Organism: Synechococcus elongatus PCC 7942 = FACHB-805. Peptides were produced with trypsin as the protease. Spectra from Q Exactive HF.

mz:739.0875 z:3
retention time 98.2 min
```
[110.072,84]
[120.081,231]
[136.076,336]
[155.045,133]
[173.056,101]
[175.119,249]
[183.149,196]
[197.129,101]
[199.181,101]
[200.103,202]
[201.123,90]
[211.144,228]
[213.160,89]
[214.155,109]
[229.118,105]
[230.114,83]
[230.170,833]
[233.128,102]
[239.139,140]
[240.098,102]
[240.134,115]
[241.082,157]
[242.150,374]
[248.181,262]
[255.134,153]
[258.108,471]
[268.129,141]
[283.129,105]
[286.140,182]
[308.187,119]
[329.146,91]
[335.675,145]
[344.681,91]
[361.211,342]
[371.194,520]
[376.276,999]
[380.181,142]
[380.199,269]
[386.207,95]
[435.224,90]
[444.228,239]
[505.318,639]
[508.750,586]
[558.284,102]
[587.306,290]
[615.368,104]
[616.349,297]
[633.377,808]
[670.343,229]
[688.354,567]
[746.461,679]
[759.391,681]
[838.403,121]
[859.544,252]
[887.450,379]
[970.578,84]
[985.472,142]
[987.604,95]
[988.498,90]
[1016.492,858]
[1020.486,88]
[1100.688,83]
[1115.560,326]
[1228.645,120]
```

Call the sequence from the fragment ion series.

The precursor ion at m/z 739.0875 carries charge 3+, so its neutral mass is 2214.241 Da.

y series | from C-terminus | start H2O + H+ (19.018):
y1 376.276: +357.258 = K(+229.16)
y2 505.318: +129.042 = E
y3 633.377: +128.059 = Q
y4 746.461: +113.084 = L/I
y5 859.544: +113.083 = L/I
y6 987.604: +128.060 = Q
y7 1100.688: +113.084 = L/I
Delta (MH+ - last y): 1114.56 = a gap (residues unknown)

b series read N-terminus first; origin at a proton (1.007):
b1 361.211: +360.204 = M with the terminal +229.16
b3 587.306: +226.095 = a gap, perhaps E + P
b4 688.354: +101.048 = T
b5 759.391: +71.037 = A
b6 887.450: +128.059 = Q
b7 1016.492: +129.042 = E
b8 1115.560: +99.068 = V
b9 1228.645: +113.085 = L/I

What the steps support is [+229.1629]-M<gap 226.095>TAQEVLQLLQEK[+229.1629]; they leave the rest open. L = Leu or Ile.

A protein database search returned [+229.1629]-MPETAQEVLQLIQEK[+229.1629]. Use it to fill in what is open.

PE weighs 226.095, for the gap of 226.095.
The whole peptide comes to 2214.234 Da, against 2214.241 measured.

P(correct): 99%
Labelled peaks:
- y1, 376.276
- y2, 505.318
- y3, 633.377
- y4, 746.461
- y5, 859.544
- y6, 987.604
- y7, 1100.688
- b1, 361.211
- b3, 587.306
- b4, 688.354
- b5, 759.391
- b6, 887.450
- b7, 1016.492
- b8, 1115.560
- b9, 1228.645
- y3-H2O, 615.368
- y3-NH3, 616.349
- y3-H2O²⁺, 308.187
- y6-NH3, 970.578
- b4-H2O, 670.343
- a7, 988.498
- int AQ, 200.103
- int EV-CO, 201.123
- int VL, 213.160
- int LQ-CO, 214.155
- int EV, 229.118
- int QE-CO, 230.114
- int QE-H2O, 240.098
- int LQ, 242.150
- int QE, 258.108
- int AQE, 329.146
- int IQE, 371.194
- tag ion, 230.170